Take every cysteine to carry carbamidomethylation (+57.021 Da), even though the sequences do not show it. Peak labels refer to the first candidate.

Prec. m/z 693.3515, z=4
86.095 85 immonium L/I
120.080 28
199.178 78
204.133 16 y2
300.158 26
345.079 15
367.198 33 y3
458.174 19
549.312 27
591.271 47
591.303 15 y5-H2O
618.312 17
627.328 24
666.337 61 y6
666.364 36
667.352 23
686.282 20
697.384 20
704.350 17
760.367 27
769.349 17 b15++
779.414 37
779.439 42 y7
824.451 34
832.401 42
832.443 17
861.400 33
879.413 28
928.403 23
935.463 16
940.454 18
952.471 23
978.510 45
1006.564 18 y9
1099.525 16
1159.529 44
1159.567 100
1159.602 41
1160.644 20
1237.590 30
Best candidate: GPSWDTNLSGQHGVTVQNLLGELYGK (prob. 60%)
Observed mass: 2769.377 Da

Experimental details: The sample analysed here came from Homo sapiens. Recorded for this sample: material: induced pluripotent stem cells; strain: 32R1-P32. Protease used: trypsin. The mass spectrometer was TripleTOF 5600.